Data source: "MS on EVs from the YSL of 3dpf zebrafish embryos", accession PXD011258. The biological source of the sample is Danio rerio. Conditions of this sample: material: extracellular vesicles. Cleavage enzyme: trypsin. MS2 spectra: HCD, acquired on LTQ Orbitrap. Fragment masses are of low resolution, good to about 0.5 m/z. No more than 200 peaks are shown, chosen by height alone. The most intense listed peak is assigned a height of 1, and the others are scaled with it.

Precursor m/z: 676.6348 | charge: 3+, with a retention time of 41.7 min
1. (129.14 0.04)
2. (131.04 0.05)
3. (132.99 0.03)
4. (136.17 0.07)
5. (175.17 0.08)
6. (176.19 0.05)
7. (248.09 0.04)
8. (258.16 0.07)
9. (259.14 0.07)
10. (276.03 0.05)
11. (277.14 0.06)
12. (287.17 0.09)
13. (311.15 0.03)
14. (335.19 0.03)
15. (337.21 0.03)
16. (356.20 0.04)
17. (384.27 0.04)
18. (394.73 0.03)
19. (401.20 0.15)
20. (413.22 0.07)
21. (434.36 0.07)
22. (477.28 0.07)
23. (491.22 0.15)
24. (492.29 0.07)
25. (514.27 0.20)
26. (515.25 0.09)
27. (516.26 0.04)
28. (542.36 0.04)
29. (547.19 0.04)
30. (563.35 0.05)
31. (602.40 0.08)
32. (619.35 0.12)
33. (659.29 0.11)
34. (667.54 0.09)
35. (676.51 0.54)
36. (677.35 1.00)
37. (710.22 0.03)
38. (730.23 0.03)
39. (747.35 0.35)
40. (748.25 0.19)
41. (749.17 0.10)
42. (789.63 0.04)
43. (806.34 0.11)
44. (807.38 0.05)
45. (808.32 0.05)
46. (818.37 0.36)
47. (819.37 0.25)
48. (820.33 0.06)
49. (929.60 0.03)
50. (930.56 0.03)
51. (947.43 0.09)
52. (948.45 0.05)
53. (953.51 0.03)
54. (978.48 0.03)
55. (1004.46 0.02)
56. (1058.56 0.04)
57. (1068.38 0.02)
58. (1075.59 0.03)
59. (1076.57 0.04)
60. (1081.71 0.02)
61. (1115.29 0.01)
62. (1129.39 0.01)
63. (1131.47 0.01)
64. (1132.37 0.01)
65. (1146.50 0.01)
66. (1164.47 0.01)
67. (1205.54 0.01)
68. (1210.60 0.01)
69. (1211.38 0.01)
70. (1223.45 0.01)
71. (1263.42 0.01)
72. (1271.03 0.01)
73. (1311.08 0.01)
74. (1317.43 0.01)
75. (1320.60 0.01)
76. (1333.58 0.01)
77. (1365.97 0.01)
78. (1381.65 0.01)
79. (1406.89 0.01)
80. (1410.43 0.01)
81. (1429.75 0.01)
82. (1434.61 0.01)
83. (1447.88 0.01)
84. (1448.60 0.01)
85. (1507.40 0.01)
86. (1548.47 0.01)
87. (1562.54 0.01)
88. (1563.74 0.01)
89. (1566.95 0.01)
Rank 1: [Carbamidomethyl]-TQNIYEM[Oxidation]QEAGAQGVC[Carbamidomethyl]R
Assignment confidence: 0.70
Lower-ranked matches: other (confidence 0.30)
Labelled peaks: 131.04 [a1+], 136.17 [imm(Y)], 175.17 [y1+], 259.14 [a2+], 287.17 [b2+], 335.19 [y2+], 401.20 [b3+], 434.36 [y3+], 477.28 [b7++], 491.22 [y4+], 514.27 [b4+], 515.25 [b4+ iso1], 619.35 [y5+], 659.29 [b5-H2O+], 667.54 [y12-H2O++], 747.35 [y7+], 748.25 [y7+ iso1], 806.34 [b6+], 807.38 [b6+ iso1], 818.37 [y8+], 947.43 [y9+], 948.45 [y9+ iso1], 953.51 [b7+], 1075.59 [y10+], 1205.54 [y11-NH3+], 1210.60 [b9+]